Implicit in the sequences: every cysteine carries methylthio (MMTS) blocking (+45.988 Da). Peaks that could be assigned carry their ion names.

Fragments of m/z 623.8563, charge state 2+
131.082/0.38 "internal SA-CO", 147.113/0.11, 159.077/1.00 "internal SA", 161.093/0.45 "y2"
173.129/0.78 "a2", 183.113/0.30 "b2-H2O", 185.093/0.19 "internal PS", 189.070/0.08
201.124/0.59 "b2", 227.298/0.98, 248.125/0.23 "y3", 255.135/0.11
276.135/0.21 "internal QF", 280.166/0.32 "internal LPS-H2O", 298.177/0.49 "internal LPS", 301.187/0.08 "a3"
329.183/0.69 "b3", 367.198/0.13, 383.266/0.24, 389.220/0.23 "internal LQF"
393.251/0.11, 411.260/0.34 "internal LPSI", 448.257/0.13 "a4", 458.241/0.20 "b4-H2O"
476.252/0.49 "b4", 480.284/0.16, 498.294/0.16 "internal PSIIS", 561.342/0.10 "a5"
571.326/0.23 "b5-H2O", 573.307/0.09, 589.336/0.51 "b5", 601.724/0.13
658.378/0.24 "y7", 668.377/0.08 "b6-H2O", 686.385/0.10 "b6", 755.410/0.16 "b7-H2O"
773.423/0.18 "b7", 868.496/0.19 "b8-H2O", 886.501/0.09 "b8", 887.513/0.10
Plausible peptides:
- SLQFLPSIISAA: 99%
Formula: C58H95N13O17 | Monoisotopic mass: 1245.6969 Da | Bond coverage: 9 of 11 | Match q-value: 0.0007 | Neutral mass: 1245.698 Da | Cleavage: one end was not made by the enzyme | Residues the ladder does not order: S1-L2

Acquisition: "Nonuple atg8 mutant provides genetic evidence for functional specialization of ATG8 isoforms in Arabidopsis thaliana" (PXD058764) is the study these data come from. Organism of origin: Arabidopsis thaliana. Recorded for this sample: strain: Col-0; material: seedlings, 7-day-old; extract: streptavidin pull-down of biotinylated proteins, on-bead trypsin digest. Digest: trypsin. Instrument: Orbitrap Exploris 480 (fragmentation by HCD).